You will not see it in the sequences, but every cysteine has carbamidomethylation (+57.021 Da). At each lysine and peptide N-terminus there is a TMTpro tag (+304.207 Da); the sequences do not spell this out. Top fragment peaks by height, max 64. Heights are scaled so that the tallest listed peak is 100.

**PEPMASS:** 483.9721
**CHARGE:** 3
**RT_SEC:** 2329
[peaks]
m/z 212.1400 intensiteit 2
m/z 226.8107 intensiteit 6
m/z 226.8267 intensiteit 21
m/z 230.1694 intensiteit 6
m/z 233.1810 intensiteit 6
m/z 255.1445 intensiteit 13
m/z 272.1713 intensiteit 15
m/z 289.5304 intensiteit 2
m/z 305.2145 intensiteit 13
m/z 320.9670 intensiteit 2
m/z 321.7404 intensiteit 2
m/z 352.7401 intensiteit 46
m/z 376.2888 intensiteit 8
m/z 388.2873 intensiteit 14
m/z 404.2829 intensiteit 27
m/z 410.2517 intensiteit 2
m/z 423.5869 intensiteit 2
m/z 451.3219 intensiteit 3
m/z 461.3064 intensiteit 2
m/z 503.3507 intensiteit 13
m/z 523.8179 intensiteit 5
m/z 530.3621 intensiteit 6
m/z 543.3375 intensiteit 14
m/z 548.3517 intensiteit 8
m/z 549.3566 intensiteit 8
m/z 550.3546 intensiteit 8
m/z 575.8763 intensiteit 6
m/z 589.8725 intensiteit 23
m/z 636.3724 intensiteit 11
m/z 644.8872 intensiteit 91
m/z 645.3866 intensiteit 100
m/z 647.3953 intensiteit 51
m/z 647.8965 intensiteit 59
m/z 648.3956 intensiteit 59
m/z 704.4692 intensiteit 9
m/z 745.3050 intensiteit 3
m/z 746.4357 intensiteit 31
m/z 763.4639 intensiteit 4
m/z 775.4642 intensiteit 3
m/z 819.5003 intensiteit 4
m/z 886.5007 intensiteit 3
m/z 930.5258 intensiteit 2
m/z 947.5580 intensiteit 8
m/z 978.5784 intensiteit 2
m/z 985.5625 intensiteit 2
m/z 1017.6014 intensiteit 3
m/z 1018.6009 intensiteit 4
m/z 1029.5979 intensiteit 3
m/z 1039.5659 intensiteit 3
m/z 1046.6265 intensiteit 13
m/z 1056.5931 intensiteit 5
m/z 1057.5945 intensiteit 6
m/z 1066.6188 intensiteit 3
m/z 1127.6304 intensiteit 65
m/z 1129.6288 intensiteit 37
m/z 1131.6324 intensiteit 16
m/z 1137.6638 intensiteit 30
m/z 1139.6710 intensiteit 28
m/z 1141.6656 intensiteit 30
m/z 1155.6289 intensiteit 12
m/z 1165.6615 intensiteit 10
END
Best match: VVQDKPR [firm]
Theoretical neutral mass: 1448.8960 Da | Precursor mass error: -1.1 ppm | Explained intensity: 34% | Bond coverage: 5 of 6 | Protein's organism: Bdellovibrio bacteriovorus | Observed mass: 1448.894 Da
What each peak is: 272.1713 y2 +PR, 704.4692 y3 +K, 352.7401 y3++, 819.5003 y4 +D, 410.2517 y4++, 947.5580 y5 +Q, 1046.6265 y6 +V, 523.8179 y6++, 404.2829 b1 +V, 503.3507 b2 +V, 746.4357 b4 +QD, 589.8725 b5++ +K, 255.1445 y2-NH3, 930.5258 y5-NH3, 1029.5979 y6-NH3, 376.2888 a1, 645.3866 int. DKP, 775.4642 int. VQDK, 305.2145 tag ion

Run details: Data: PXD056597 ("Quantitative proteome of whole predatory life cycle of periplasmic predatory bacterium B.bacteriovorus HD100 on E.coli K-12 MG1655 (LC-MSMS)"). The sample derives from Bdellovibrio bacteriovorus HD100. Digest: trypsin. Instrument | Orbitrap Fusion Lumos.